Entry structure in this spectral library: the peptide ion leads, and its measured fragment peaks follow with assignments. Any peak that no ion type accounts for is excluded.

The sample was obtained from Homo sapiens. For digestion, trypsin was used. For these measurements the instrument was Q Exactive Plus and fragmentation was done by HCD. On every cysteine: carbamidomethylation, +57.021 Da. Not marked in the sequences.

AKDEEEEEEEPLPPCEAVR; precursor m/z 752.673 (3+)
102.055 | 15 <immonium E>
175.119 | 20 <y1+>
356.144 | 4 <int(EEP)>
366.178 | 18 <y6++>
370.125 | 6 <int(EEE-H2O)>
388.134 | 3 <int(EEE)>
414.705 | 100 <y7++>
444.208 | 3 <b4+>
573.251 | 3 <b5+>
634.296 | 6 <y5+>
702.290 | 3 <b6+>
731.351 | 30 <y6+>
811.371 | 4 <y7-NH3+>
828.401 | 92 <y7+>
831.333 | 5 <b7+>
960.376 | 6 <b8+>
1038.533 | 13 <y9+>
1071.405 | 4 <b9-H2O+>
1218.470 | 16 <b10+>
1428.601 | 5 <b12+>
Match probability: 99%

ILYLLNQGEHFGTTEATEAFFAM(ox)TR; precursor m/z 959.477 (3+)
101.071 | 24 <immonium Q>
104.053 | 16 <immonium M>
110.071 | 33 <immonium H>
120.081 | 77 <immonium F>
136.076 | 97 <immonium Y>
175.119 | 40 <y1+>
199.180 | 97 <a2+>
200.139 | 15 <int(LN-CO)>
212.103 | 14 <y3++>
227.175 | 100 <b2+>
228.135 | 19 <int(LN)>
249.159 | 34 <int(LY-CO)>
276.165 | 15 <y2+>
277.153 | 36 <int(LY)>
390.239 | 100 <b3+>
430.239 | 14 <y4-CH4SO+>
475.328 | 14 <a4+>
494.238 | 25 <y4+>
503.321 | 27 <b4+>
577.310 | 21 <y5-CH4SO+>
641.305 | 38 <y5+>
788.375 | 44 <y6+>
795.414 | 34 <y7-CH4SO+>
859.412 | 41 <y7+>
924.457 | 27 <y8-CH4SO+>
988.462 | 21 <y8+>
1065.474 | 12 <y19-NH3++>
1089.501 | 27 <y9+>
1160.536 | 20 <y10+>
Match probability: 90%